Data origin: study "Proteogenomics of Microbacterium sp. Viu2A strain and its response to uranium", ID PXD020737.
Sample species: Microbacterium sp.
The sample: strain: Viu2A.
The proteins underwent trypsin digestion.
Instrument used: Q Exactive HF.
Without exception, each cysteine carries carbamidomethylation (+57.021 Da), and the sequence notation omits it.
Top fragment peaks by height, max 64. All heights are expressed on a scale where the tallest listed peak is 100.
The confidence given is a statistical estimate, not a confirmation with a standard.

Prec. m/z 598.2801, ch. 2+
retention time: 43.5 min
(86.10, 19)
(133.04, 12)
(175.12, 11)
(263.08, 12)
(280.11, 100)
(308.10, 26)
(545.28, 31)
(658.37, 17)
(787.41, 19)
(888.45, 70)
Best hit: CFTELQQNR
Assignment confidence: 0.99
Mods: only the fixed ones
Chemical formula: C49H78N16O17S
Theoretical neutral mass: 1194.5452 Da
Share of listed intensity explained: 96%
Bonds covered: 5 of 8
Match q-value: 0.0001
Neutral mass: 1194.546 Da
Annotation: Imm-L/I = 86.10; a1 = 133.04; y1 = 175.12; a2 = 280.11; b2 = 308.10; y4 = 545.28; y5 = 658.37; y6 = 787.41; y7 = 888.45